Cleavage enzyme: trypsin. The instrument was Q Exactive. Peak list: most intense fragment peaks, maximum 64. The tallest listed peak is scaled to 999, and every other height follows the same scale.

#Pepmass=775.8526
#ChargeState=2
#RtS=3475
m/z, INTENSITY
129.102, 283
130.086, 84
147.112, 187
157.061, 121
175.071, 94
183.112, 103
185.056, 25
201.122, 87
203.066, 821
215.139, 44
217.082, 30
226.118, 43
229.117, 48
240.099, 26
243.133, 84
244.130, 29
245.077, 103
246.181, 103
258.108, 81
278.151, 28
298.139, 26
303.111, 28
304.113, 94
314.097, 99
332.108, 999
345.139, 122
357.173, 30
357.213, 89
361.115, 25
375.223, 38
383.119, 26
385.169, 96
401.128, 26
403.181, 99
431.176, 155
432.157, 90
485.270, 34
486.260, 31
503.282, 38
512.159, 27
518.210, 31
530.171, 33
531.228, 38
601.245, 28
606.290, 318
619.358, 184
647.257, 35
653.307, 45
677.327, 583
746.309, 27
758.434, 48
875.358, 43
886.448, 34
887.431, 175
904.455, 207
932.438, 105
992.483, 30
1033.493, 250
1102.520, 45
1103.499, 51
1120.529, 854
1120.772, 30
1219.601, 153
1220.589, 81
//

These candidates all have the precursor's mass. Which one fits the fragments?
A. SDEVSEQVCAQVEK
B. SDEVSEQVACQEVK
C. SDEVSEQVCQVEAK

B.

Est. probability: 99%
Peak labels: {"332.108": "b3", "1120.529": "y10", "203.066": "b2", "677.327": "y6", "606.290": "y5", "129.102": "y1-H2O", "1033.493": "y9", "904.455": "y8", "147.112": "y1", "887.431": "y8-NH3", "431.176": "b4", "1219.601": "y11", "345.139": "internal-SEQ", "245.077": "internal-DE", "246.181": "y2", "314.097": "b3-H2O", "403.181": "a4", "304.113": "a3", "175.071": "a2", "432.157": "internal-ACQE", "357.213": "y3-H2O", "201.122": "internal-EV-CO", "130.086": "y1-NH3", "258.108": "internal-EQ", "1103.499": "y10-NH3", "229.117": "internal-EV", "1102.520": "y10-H2O", "503.282": "y4", "375.223": "y3", "647.257": "b6", "485.270": "y4-H2O", "886.448": "y8-H2O", "486.260": "y4-NH3", "518.210": "b5", "217.082": "internal-SE", "303.111": "internal-ACQ", "240.099": "internal-EQ-H2O", "361.115": "internal-CQE", "185.056": "b2-H2O"}